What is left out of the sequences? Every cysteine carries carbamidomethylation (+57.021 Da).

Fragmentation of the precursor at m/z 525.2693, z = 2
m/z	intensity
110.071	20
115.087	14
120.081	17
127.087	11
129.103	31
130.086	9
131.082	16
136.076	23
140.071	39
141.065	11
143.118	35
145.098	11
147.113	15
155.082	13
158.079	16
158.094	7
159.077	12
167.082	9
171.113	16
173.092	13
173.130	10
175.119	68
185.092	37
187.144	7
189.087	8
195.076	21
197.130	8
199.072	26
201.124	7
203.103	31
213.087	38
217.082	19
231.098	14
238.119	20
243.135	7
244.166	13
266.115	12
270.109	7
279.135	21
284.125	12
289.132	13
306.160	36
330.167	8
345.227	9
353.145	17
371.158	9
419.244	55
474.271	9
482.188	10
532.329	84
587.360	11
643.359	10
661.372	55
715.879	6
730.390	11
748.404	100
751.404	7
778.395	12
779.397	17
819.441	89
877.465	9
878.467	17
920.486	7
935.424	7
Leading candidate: ETASELLMR - 99%
Mods: none; Calculated mass: 1048.5223 Da; Intensity explained: 59%; Bonds covered: 8 of 8; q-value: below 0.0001; Organism: Homo sapiens; Precursor neutral mass: 1048.524 Da
Fragment assignments:
y(6) 748.404
y(7) 819.441
y(4) 532.329
y(1) 175.119
y(5) 661.372
y(3) 419.244
b(2)-H2O 213.087
y(2) 306.160
a(2) 203.103
SE-H2O internal 199.072
SE internal 217.082
AS-CO internal 131.082
b(2) 231.098
TA internal 173.092
TA-H2O internal 155.082
y(2)-NH3 289.132
AS internal 159.077
b(3)-H2O 284.125
y(6)-H2O 730.390
TA-CO internal 145.098
AS-H2O internal 141.065
y(5)-H2O 643.359
b(4)-H2O 371.158
SE-CO internal 189.087
SEL internal 330.167
y(1)-NH3 158.094
y(8) 920.486
EL internal 243.135

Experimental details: The material is from Homo sapiens. Experimental condition: material: integrin adhesion complexes from keratinocytes; time: 72 h culture; extract: DTBP-crosslinked integrin adhesion complex isolation, in-gel trypsin digestion. The peptides result from digestion with trypsin. The spectra were recorded on Q Exactive HF.